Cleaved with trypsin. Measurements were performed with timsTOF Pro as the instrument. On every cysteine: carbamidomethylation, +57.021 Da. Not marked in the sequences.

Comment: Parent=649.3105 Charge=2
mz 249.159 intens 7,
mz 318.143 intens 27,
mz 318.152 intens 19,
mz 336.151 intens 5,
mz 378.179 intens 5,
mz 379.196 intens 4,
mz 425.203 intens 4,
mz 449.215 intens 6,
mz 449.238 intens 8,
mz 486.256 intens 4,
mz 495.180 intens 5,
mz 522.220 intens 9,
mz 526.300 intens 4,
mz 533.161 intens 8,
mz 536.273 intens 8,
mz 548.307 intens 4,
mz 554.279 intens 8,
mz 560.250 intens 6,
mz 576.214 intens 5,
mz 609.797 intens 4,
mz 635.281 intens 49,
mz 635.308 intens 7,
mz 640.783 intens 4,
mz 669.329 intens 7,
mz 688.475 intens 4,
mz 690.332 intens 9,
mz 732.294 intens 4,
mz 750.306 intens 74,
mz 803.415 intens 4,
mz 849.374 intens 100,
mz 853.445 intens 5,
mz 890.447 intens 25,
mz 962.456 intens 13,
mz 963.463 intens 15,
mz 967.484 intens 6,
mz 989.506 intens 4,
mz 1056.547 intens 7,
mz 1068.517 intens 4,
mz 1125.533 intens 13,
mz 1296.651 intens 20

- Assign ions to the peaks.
  y3 378.179, y4 449.215, y6 635.281, y6^2 318.143, y7 750.306, y8 849.374, y9 962.456, y10 1125.533, b3 336.151, b4 449.238, b5 548.307, y5-H2O 560.250, y7-H2O 732.294, y9 iso1 963.463

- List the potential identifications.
  ATYIVDGEACAK [99%]

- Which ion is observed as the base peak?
  m/z 849.374 is y8: the last 8 residues (VDGEACAK), charge 1+.

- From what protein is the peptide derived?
  Complement C3 (LOC109059061, A0A9R0B3H1, Cyprinus carpio), residues 698 to 709; number of other genes with the same peptide: 2.

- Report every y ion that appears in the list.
  y3, y4, y6, y7, y8, y9 and y10.